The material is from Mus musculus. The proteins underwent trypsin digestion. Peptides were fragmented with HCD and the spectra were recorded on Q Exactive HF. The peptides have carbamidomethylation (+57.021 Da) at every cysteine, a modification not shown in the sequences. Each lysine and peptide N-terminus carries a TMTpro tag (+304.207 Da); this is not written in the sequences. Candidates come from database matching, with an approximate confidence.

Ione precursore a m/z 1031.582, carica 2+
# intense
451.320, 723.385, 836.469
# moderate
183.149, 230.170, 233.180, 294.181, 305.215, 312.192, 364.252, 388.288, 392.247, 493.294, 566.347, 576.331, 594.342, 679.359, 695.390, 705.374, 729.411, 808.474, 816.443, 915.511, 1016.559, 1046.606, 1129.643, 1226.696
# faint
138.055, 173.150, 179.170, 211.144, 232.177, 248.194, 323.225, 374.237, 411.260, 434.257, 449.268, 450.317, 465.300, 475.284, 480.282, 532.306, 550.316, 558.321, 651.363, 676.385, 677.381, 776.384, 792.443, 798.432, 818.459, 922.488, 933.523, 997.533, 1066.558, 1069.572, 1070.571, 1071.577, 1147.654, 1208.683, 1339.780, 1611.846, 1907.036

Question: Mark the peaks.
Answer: 451.320 (y1 +K), 566.347 (y2 +D), 729.411 (y3 +Y), 816.443 (y4 +S), 915.511 (y5 +V), 1016.559 (y6 +T), 1129.643 (y7 +L), 1226.696 (y8 +P), 1339.780 (y9 +L), 392.247 (b1 +S), 493.294 (b2 +T), 594.342 (b3 +T), 723.385 (b4 +E), 836.469 (b5 +L), 933.523 (b6 +P), 1046.606 (b7 +L), 1147.654 (b8 +T), 1611.846 (b12), 798.432 (y4-H2O), 1208.683 (y8-H2O), 475.284 (b2-H2O), 576.331 (b3-H2O), 705.374 (b4-H2O), 818.459 (b5-H2O), 364.252 (a1), 465.300 (a2), 695.390 (a4), 808.474 (a5), 183.149 (int. LP-CO), 211.144 (int. LP), 294.181 (int. PLT-H2O), 312.192 (int. PLT), 411.260 (int. PLTV), 305.215 (whole tag)

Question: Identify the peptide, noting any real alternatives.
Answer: STTELPLTVSYDK (near certain)

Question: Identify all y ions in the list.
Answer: y1, y2, y3, y4, y5, y6, y7, y8 and y9.

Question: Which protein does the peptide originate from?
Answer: Lipid scramblase CLPTM1L (Clptm1l, Q8BXA5), residues 232 to 244.

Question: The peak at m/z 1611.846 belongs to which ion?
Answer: It is b12 at m/z 1611.846: the first 12 residues (STTELPLTVSYD), charge 1+.